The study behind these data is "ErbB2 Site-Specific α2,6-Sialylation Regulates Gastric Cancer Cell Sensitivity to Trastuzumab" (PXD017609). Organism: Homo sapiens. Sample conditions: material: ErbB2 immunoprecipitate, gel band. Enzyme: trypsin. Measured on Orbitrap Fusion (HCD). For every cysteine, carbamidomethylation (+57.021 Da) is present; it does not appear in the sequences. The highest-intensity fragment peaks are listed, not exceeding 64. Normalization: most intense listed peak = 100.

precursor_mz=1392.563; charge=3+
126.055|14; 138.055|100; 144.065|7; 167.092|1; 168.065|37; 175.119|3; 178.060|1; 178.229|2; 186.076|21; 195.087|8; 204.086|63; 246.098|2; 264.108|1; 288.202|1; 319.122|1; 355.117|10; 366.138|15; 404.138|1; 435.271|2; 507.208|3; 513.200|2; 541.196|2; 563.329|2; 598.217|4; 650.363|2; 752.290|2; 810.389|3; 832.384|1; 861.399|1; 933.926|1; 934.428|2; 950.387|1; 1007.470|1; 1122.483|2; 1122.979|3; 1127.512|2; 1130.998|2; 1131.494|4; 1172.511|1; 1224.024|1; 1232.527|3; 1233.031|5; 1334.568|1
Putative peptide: GHCWGPGPTQCVNCSQFLR, glycosylated (about 1915 Da of glycan, composition uncertain), strong
Annotation:
126.055|14 "none"; 138.055|100 "ox HexNAc fragment"; 144.065|7 "ox HexNAc fragment"; 167.092|1 "a2"; 168.065|37 "ox HexNAc-2H2O"; 175.119|3 "y1"; 178.060|1 "b3 2+"; 178.229|2 "none"; 186.076|21 "ox HexNAc-H2O"; 195.087|8 "b2"; 204.086|63 "ox HexNAc"; 246.098|2 "none"; 264.108|1 "none"; 288.202|1 "y2"; 319.122|1 "none"; 355.117|10 "b3"; 366.138|15 "ox HexHexNAc"; 404.138|1 "int CWG"; 435.271|2 "y3"; 507.208|3 "none"; 513.200|2 "a4"; 541.196|2 "b4"; 563.329|2 "y4"; 598.217|4 "b5"; 650.363|2 "y5"; 752.290|2 "b7"; 810.389|3 "y6"; 832.384|1 "y14 2+"; 861.399|1 "none"; 933.926|1 "none"; 934.428|2 "none"; 950.387|1 "b9"; 1007.470|1 "none"; 1122.483|2 "none"; 1122.979|3 "none"; 1127.512|2 "none"; 1130.998|2 "Y0 2+"; 1131.494|4 "Y0 2+ M+1"; 1172.511|1 "none"; 1224.024|1 "none"; 1232.527|3 "Y1 2+"; 1233.031|5 "Y1 2+ M+1"; 1334.568|1 "none"